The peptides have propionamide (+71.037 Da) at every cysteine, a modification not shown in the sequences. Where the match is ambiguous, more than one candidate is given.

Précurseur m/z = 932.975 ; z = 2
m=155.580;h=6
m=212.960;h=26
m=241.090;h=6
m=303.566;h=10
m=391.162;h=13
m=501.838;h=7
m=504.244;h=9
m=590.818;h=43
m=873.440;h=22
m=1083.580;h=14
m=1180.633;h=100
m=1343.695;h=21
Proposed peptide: SSFSIYPPIPGQESSLR
Match probability: 90%
Modified residues: none | Molecular formula: C84H129N21O27 | Matched intensity: 80% | Organism: Bos taurus | Residues whose order the peaks leave open: S1-I5, P8-I9, P10-R17
Fragment ions: 873.440: y8; 1083.580: y10; 1180.633: y11; 590.818: y11(2+); 1343.695: y12; 391.162: b4-H2O; 504.244: b5-H2O

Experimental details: The material is from Bos taurus. Sample details: strain: German Holstein; material: kidney cortex and medulla; medium: total mixed ration, 15% crude protein. Protease: trypsin. MS/MS acquired on Q Exactive HF.